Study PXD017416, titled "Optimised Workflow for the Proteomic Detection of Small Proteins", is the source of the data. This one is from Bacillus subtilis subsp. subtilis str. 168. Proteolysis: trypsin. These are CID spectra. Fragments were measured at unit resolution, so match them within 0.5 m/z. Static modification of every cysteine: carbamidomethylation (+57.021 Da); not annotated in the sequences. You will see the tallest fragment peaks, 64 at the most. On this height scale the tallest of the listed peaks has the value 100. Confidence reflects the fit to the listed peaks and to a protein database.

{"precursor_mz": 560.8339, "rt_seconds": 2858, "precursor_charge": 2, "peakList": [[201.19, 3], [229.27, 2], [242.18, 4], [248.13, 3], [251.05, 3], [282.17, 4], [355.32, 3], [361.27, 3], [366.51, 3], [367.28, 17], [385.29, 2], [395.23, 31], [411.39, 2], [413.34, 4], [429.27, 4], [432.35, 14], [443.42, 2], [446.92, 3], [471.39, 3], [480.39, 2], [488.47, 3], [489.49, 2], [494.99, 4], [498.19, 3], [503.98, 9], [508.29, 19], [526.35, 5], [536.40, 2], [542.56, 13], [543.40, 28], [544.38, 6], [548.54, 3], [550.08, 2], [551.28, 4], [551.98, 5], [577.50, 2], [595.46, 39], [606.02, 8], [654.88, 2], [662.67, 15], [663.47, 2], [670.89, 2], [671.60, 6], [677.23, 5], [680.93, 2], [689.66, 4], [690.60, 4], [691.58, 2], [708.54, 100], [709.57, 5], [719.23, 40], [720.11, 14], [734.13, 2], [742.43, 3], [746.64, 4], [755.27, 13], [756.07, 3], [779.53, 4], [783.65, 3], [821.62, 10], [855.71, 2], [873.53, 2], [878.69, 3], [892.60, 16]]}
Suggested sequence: Q(+0.98)VAILYALTK
Confidence in the match: confident, 99%
Could also be: none
Mods: deamidation on Q1
Formula: C53H89N11O15
Error: -0.6 ppm
Share of listed intensity explained: 50%
Bonds covered: 7 of 9
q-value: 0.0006
Source protein: ATP synthase subunit alpha (atpA, P37808)
Position in protein: 433-442
Observed mass: 1119.653 Da
Assigned peaks:
y2	248.13
y3	361.27
y4	432.35
y5	595.46
y6	708.54
y7	821.62
y8	892.60
y8 2+	446.92
b2	229.27
b4	413.34
b5	526.35
b8	873.53
b3-H2O	282.17
b4-H2O	395.23
b5-H2O	508.29
b7-H2O	742.43
a2	201.19
y6 isotope	709.57